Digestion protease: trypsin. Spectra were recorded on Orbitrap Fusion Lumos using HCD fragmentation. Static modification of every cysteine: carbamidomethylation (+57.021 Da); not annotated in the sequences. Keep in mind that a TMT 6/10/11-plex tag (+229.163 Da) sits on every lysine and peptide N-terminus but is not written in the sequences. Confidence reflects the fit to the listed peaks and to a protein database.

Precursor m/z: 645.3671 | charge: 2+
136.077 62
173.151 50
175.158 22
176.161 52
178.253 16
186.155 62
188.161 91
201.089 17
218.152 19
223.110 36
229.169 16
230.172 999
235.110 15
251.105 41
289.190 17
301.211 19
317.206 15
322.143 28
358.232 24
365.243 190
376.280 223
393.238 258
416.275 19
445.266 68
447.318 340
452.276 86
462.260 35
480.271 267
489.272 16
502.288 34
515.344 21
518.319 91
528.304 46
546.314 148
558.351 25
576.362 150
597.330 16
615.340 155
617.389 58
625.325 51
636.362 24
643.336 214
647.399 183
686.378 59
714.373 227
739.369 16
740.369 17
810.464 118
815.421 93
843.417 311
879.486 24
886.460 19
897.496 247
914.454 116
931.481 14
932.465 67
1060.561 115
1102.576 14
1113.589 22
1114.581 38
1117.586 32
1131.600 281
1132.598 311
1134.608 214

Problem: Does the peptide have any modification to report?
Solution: Modifications to report: none.

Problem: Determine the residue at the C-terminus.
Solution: K, lysine.

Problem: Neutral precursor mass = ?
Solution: It comes to 1288.720 Da, via (m/z − 1.00728) × 2.

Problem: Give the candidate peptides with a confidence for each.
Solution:
- YSYAEAK | 0.99

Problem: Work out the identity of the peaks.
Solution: {"y1": 376.280, "y2": 447.318, "y3": 576.362, "y4": 647.399, "y5": 810.464, "y6": 897.496, "b1": 393.238, "b2": 480.271, "b3": 643.336, "b4": 714.373, "b5": 843.417, "b6": 914.454, "y3-H2O": 558.351, "y6-H2O": 879.486, "b2-H2O": 462.260, "b3-H2O": 625.325, "a1": 365.243, "a2": 452.276, "a3": 615.340, "a4": 686.378, "a5": 815.421, "a6": 886.460, "precursor-H2O 2+": 636.362, "internal-AE": 201.089, "internal-SY-CO": 223.110, "internal-YA": 235.110, "internal-SY": 251.105, "internal-SYA": 322.143, "immonium Y": 136.077, "intact tag": 230.172}